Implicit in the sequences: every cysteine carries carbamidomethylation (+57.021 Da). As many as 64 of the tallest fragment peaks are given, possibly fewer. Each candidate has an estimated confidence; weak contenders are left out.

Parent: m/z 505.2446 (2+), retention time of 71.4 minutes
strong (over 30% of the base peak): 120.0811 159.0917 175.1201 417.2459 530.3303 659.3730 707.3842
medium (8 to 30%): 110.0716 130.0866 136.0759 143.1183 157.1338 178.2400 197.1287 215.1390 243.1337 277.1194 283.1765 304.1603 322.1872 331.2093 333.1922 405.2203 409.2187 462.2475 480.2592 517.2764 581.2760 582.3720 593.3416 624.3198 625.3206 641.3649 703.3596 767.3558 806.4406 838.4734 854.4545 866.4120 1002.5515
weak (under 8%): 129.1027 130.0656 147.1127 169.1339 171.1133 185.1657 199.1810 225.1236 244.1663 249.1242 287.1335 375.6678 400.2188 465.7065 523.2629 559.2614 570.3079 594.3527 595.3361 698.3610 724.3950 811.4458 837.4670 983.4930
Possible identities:
1. ELWTM[Oxidation]WK, strong, 95%
Elemental formula: C48H68N10O12S; Theoretical neutral mass: 1008.4739 Da; Mass error: +0.8 ppm; Intensity explained: 18%; Cleavages seen: 4 of 6; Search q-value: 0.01
Assigned peaks:
ion	m/z
y1	147.1127
y2	333.1922
y4	581.2760
y5	767.3558
b2	243.1337
y1-H2O	129.1027
y1-NH3	130.0866
y4-CH4SO	517.2764
y5-CH4SO	703.3596
y5-NH3^2	375.6678
b2-H2O	225.1236
a2	215.1390
W immonium	159.0917

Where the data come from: The origin of the sample is Moorella thermoacetica ATCC 39073. Recorded for this sample: strain: ATCC 39073. The peptides result from digestion with trypsin. Mass spectrometer: Orbitrap Fusion Lumos. Fragmentation method: HCD.